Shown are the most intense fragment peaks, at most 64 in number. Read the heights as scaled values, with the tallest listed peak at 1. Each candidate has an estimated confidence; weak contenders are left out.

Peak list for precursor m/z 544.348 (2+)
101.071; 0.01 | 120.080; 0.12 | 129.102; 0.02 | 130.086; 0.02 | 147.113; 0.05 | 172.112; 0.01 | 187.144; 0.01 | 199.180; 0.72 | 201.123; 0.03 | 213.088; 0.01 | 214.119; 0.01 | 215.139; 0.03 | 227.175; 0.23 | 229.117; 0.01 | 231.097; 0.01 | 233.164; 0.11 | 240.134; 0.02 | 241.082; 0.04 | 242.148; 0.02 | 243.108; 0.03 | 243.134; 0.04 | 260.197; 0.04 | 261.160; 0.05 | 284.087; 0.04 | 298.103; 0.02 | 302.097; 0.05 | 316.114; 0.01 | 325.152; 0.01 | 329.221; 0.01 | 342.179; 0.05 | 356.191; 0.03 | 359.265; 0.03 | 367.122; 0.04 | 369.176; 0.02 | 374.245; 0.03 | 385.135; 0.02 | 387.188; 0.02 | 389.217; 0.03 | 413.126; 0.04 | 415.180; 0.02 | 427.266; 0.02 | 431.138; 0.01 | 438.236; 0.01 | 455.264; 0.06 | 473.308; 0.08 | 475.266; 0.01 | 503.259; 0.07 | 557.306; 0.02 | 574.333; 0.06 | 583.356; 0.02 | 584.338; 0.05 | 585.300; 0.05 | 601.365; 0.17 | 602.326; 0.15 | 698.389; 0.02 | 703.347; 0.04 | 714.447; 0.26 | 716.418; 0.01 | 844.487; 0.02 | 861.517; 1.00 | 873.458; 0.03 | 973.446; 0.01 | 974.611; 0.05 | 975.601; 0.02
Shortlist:
1. LIFLQNVIK 0.99
Modified residues: none | Calculated monoisotopic mass: 1086.6801 Da | Explained intensity: 77% | Cleavages seen: 8 of 8 | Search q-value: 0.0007 | Measured neutral mass: 1086.681 Da
Fragment annotation: 147.113 = y1 +K | 260.197 = y2 +I | 359.265 = y3 +V | 473.308 = y4 +N | 601.365 = y5 +Q | 714.447 = y6 +L | 861.517 = y7 +F | 974.611 = y8 +I | 227.175 = b2 +LI | 374.245 = b3 +F | 129.102 = y1-H2O | 130.086 = y1-NH3 | 584.338 = y5-NH3 | 844.487 = y7-NH3 | 199.180 = a2 | 214.119 = internal NV | 233.164 = internal IF-CO | 242.148 = internal LQ | 243.108 = internal QN | 261.160 = internal IF | 342.179 = internal QNV | 356.191 = internal LQN | 389.217 = internal FLQ | 455.264 = internal LQNV | 503.259 = internal FLQN | 101.071 = imm. Q | 120.080 = imm. F

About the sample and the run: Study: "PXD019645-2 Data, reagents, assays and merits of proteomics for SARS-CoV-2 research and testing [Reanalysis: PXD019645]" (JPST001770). Proteins were digested with trypsin. Instrument | Orbitrap Fusion Lumos.